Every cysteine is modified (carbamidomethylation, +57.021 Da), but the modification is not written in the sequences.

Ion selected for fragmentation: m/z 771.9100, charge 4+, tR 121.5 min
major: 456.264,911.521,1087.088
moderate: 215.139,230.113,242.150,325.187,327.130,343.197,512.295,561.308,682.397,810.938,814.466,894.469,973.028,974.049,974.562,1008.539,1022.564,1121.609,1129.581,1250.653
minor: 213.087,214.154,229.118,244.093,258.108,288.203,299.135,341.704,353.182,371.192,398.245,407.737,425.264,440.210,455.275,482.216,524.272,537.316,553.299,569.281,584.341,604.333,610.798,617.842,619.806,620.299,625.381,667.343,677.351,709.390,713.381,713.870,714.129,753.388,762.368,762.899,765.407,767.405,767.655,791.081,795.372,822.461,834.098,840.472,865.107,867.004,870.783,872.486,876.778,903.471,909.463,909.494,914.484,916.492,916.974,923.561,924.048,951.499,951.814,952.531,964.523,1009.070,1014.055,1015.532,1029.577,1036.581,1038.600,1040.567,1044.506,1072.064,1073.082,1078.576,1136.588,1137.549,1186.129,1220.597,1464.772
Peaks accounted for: 288.203 -> y2, 425.264 -> y3, 512.295 -> y4, 625.381 -> y5, 682.397 -> y6, 341.704 -> y6++, 398.245 -> y7++, 455.275 -> y8++, 1121.609 -> y10, 561.308 -> y10++, 617.842 -> y11++, 1464.772 -> y13, 1015.532 -> y18++, 677.351 -> y18+++, 1072.064 -> y19++, 1129.581 -> y20++, 753.388 -> y20+++, 1186.129 -> y21++, 791.081 -> y21+++, 1250.653 -> y22++, 834.098 -> y22+++, 876.778 -> y23+++, 914.484 -> y24+++, 215.139 -> b2, 343.197 -> b3, 584.341 -> b5, 713.381 -> b6, 325.187 -> b3-H2O, 1036.581 -> b9-H2O, 767.405 -> precursor-NH3++++, 327.130 -> internal PDN, 353.182 -> internal LQE-H2O, 371.192 -> internal LQE, 767.655 -> precursor-NH3++++ isotope
Suggested sequence: LTQLQELDLSNNHLETLPDNLGLSHLR with an M+1 precursor - 0.90
Calculated monoisotopic mass: 3082.6047 Da | Intensity explained: 32% | Cleavages seen: 18 of 26 | Protein match: Leucine-rich repeat and WD repeat-containing protein 1 (LRWD1, Q9UFC0) | Order taken from the database: L1-T2, S10-L14, E15-T16, P18-D19, L26-R27

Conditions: Source species: Homo sapiens. Sample conditions: material: glioblastoma cell line cells. For these spectra the fragmentation method was HCD.